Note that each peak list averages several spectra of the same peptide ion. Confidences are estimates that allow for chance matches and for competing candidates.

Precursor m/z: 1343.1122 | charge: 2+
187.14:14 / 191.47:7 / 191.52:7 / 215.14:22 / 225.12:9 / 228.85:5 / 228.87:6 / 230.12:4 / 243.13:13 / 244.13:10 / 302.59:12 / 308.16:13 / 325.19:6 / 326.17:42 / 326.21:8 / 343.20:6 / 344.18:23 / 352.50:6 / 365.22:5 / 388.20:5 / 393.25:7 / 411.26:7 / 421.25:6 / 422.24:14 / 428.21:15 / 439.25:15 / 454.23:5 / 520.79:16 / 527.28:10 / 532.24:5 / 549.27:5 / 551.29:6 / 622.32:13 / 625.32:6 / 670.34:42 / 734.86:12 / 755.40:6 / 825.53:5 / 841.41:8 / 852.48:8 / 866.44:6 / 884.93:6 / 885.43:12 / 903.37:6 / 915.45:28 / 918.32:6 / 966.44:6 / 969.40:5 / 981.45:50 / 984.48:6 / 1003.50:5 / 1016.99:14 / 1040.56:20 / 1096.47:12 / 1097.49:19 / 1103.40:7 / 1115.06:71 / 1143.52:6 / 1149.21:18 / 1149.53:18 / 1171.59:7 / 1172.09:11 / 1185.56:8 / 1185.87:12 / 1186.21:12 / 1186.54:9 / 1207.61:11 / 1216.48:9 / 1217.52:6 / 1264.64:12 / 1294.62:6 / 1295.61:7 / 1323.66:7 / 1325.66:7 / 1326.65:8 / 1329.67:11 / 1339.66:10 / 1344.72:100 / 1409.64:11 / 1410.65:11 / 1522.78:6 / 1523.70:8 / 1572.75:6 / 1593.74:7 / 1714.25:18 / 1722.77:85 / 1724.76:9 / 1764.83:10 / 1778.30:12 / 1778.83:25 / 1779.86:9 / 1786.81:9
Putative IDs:
* YTQGVDEQGNAIDVVDPMMAEFQK [90%]
Modified residues: none | Chemical formula: C115H177N29O41S2 | Calculated monoisotopic mass: 2684.2098 Da | Intensity explained: 14%
Marked peaks: {"981.45": "y8", "422.24": "y3", "622.32": "y5", "1096.47": "y9", "1410.65": "y12 13C", "1409.64": "y12", "1764.83": "y16", "1295.61": "y11 13C", "1593.74": "y14", "1572.75": "b15-NH3", "1294.62": "y11", "1522.78": "y13", "551.29": "y4", "903.37": "b8-H2O", "549.27": "b5", "532.24": "b5-NH3"}

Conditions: The sample derives from Escherichia coli. The fragments were produced by HCD.